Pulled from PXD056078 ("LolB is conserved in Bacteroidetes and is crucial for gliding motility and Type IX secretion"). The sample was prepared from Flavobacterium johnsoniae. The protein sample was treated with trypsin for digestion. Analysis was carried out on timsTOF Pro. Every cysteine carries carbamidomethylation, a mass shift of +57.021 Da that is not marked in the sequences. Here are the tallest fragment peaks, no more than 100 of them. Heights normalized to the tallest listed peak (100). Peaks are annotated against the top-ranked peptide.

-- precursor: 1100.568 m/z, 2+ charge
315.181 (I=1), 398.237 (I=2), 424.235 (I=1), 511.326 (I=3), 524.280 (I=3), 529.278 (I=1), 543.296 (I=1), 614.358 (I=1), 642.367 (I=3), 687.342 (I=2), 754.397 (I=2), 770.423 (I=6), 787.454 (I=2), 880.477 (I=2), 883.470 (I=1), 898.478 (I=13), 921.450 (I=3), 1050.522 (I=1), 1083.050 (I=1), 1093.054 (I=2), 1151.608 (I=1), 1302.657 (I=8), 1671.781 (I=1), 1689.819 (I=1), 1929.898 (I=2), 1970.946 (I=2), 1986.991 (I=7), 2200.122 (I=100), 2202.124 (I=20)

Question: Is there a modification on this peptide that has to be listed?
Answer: No, none.

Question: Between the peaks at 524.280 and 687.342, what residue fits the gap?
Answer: The step is 163.062; tyrosine (Y) has residue mass 163.063 and matches it.

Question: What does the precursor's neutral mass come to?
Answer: 2199.121 Da, obtained as 2 × (m/z − 1.00728).

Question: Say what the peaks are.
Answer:
- y4, 524.28
- y5, 687.34
- y7, 921.45
- y11, 1302.66
- y14, 1689.82
- b4, 398.24
- b5, 511.33
- b6, 642.37
- b7, 770.42
- b8, 898.48
- b11, 1151.61
- y14-H2O, 1671.78
- y17-NH3, 1970.95
- b8-H2O, 880.48
- p, 2200.12

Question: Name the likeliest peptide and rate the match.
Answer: {"VIGQIMQQPGVQYAYTTFR": 0.99}

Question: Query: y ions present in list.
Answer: y4, y5, y7, y11 and y14.